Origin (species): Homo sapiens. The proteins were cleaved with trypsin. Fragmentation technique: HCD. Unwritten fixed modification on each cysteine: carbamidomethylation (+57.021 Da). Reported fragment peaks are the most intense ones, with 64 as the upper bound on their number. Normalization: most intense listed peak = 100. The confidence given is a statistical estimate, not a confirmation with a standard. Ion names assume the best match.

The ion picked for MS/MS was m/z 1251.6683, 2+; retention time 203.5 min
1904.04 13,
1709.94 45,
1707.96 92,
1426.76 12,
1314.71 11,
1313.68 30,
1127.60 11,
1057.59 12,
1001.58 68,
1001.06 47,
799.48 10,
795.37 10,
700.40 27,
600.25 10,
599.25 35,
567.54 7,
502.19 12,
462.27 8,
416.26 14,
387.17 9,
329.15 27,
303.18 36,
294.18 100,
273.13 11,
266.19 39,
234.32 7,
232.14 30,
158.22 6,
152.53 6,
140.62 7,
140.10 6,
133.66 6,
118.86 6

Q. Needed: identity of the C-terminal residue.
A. Arginine [R].

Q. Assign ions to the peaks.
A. 232.14 [y2 +GR]; 303.18 [y3 +A]; 416.26 [y4 +L]; 700.40 [y7 +GQV]; 799.48 [y8 +V]; 1127.60 [y11 +AQE]; 1313.68 [y12 +W]; 1426.76 [y13 +L]; 1707.96 [y16 +PAL]; 1904.04 [y18 +PV]; 1001.06 [y19²⁺ +P]; 273.13 [b2 +(+42.01)-MV]; 387.17 [b3 +N]; 502.19 [b4 +D]; 599.25 [b5 +P]; 795.37 [b7 +PV]; 294.18 [internal-PPV]; 329.15 [internal-VND]; 462.27 [internal-PPVPA]

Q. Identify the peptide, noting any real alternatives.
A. (+42.01)-MVNDPPVPALLWAQEVGQVLAGR
Estimated probability: 0.99